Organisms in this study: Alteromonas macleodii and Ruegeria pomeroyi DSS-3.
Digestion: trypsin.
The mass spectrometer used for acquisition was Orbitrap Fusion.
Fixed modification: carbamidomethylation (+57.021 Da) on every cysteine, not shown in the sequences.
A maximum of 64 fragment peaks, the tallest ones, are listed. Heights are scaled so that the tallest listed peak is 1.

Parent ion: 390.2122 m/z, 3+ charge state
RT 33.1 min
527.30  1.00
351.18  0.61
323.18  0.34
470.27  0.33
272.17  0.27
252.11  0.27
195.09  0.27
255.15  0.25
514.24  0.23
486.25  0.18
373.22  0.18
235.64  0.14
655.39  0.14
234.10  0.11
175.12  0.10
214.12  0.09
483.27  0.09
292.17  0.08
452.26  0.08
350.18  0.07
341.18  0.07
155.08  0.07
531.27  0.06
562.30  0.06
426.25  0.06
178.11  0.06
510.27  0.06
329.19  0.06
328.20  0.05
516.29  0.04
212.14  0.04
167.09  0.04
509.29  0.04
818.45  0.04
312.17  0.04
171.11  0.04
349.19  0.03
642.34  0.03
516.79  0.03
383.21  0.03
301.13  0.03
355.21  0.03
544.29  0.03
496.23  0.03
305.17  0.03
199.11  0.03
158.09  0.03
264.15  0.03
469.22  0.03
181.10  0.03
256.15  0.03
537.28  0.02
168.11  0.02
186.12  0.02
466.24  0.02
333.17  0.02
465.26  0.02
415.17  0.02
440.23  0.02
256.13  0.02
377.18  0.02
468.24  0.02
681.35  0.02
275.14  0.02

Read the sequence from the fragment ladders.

Converting the precursor at m/z 390.2122 (3+) to neutral mass gives 1167.615 Da.

From the C-terminus, the y series, with water plus one proton (19.018) as its origin:
y1 175.12: +156.10 = R
y2 272.17: +97.05 = P
y3 373.22: +101.05 = T
y4 470.27: +97.05 = P
y5 527.30: +57.03 = G
y6 655.39: +128.09 = K
y7 818.45: +163.06 = Y
Delta mass, final y ion to intact peptide (MH+): 350.17 = residues not identified by this step

b series, N-terminal end first, starting from the mass of a proton (1.007):
b2 195.09: +194.08 = a gap consistent with G + H
b3 252.11: +57.02 = G
b4 351.18: +99.07 = V
b5 514.24: +163.06 = Y
b6 642.34: +128.10 = K

The steps fix [gap 194.08]GVYKGPTPR, where a mass stands for residues that they leave open.

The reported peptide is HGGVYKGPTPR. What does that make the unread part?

Gap 194.08 -> HG (194.080)
Its calculated mass is 1167.615 Da, and the precursor gives 1167.615.

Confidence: firm, 99%
Annotation: 155.08 internal-GP; 158.09 y1-NH3; 167.09 a2; 171.11 internal-PT-CO; 175.12 y1; 178.11 y3-H2O^2; 181.10 internal-PT-H2O; 186.12 internal-KG; 195.09 b2; 199.11 internal-PT; 214.12 internal-GGV; 234.10 b3-H2O; 235.64 y4^2; 252.11 b3; 255.15 y2-NH3; 256.13 internal-GPT; 264.15 y5^2; 272.17 y2; 292.17 internal-YK; 323.18 a4; 328.20 y6^2; 333.17 b4-H2O; 341.18 b7-H2O^2; 349.19 internal-YKG; 350.18 b7^2; 351.18 b4; 355.21 y3-H2O; 373.22 y3; 377.18 internal-GGVY; 440.23 b9-H2O^2; 452.26 y4-H2O; 470.27 y4; 486.25 a5; 496.23 b5-H2O; 509.29 y5-H2O; 510.27 y5-NH3; 514.24 b5; 527.30 y5; 642.34 b6; 655.39 y6; 681.35 b7-H2O; 818.45 y7